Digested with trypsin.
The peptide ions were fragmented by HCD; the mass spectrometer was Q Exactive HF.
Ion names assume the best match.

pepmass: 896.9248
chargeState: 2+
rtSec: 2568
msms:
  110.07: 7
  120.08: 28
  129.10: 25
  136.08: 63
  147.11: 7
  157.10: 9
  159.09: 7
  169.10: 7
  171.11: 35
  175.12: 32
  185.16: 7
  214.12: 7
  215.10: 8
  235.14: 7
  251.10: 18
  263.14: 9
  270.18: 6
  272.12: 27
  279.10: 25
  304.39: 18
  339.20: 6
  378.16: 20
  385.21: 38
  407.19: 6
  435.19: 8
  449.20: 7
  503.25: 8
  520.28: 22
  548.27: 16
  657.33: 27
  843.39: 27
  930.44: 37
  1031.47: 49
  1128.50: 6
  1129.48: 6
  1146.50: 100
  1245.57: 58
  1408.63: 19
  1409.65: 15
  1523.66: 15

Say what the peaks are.
m/z 175.12: y1+
m/z 657.33: y5+
m/z 843.39: y7+
m/z 930.44: y8+
m/z 1031.47: y9+
m/z 1146.50: y10+
m/z 1245.57: y11+
m/z 1408.63: y12+
m/z 1523.66: y13+
m/z 171.11: b2+
m/z 270.18: b3+
m/z 385.21: b4+
m/z 548.27: b5+
m/z 1128.50: y10-H2O+
m/z 1129.48: y10-NH3+
m/z 520.28: a5+
m/z 129.10: internal GV-CO
m/z 157.10: internal GV
m/z 215.10: internal VD
m/z 235.14: internal YV-CO
m/z 251.10: internal DY-CO
m/z 263.14: internal YV
m/z 272.12: internal GVD
m/z 279.10: internal DY
m/z 378.16: internal VDY
m/z 435.19: internal GVDY
m/z 120.08: imm(F)
m/z 136.08: imm(Y)

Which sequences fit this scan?
LGVDYVDTSGESTFFR 99%

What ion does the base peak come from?
m/z 1146.50 corresponds to y10+, i.e. the last 10 residues (DTSGESTFFR), charge 1+.

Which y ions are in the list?
y1, y5, y7, y8, y9, y10, y11, y12 and y13.